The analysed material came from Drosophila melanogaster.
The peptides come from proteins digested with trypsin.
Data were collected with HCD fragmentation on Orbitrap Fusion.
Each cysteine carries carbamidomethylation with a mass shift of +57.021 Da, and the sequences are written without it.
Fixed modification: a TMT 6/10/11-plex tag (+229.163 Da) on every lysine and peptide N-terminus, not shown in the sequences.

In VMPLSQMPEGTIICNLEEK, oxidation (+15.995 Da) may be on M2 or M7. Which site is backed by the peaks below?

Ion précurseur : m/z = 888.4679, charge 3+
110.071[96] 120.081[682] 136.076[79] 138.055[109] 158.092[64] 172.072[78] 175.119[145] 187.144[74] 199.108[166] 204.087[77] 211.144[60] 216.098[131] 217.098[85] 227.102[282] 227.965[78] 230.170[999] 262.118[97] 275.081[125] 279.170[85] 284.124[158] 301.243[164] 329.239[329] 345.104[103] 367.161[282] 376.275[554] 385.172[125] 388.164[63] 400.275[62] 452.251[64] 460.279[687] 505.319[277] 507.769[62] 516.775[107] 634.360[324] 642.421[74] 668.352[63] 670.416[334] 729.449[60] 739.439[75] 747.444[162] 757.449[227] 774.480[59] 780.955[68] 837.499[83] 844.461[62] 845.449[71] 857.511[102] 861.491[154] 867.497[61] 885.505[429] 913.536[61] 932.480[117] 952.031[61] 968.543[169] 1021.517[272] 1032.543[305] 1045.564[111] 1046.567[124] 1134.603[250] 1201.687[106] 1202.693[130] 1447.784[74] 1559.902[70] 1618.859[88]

Fits M7, not M2: b2 at 460.279, b4 at 670.416 and b6 at 885.505. The peptide is VMPLSQM[Oxidation]PEGTIICNLEEK, with the modification on M7.

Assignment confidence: confident
Fragment matches: 199.11: internal PE-CO, 211.14: internal PL, 216.10: internal SQ, 227.10: internal PE, 230.17: tag ion, 275.08: internal CN, 284.12: internal PEG, 301.24: a1, 329.24: b1, 376.28: y1, 385.17: internal PEGT, 388.16: internal ICN, 460.28: b2, 505.32: y2, 634.36: y3, 642.42: a4, 670.42: b4, 729.45: a5, 739.44: b5-H2O, 747.44: y4, 757.45: b5, 844.46: y5-NH3, 857.51: a6, 861.49: y5, 867.50: b6-H2O, 885.51: b6, 968.54: b7-CH4SO, 1021.52: y6, 1032.54: b7, 1134.60: y7